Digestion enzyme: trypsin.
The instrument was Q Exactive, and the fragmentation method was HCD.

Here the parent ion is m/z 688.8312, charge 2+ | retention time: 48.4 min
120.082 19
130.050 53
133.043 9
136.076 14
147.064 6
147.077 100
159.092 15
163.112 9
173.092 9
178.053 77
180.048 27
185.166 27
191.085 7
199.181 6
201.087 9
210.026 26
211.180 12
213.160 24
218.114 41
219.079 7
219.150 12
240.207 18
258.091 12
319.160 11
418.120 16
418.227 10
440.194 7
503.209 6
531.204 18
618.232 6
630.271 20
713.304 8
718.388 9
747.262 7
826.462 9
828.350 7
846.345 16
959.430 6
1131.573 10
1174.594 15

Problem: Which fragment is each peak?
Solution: 147.077 y1 | 218.114 y2 | 319.160 y3 | 418.227 y4 | 213.160 b2 | 846.345 b7 | 959.430 b8 | 130.050 y1-NH3 | 201.087 y2-NH3 | 828.350 b7-H2O | 185.166 a2 | 173.092 int(TA) | 258.091 int(PC[Carbamidomethyl]) | 418.120 int(PC[Carbamidomethyl]C[Carbamidomethyl]) | 531.204 int(PC[Carbamidomethyl]C[Carbamidomethyl]I) | 630.271 int(PC[Carbamidomethyl]C[Carbamidomethyl]IV) | 133.043 Imm-C(cam)

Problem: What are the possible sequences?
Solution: LVESPC[Carbamidomethyl]C[Carbamidomethyl]IVTAQ
Chance of being right: 99%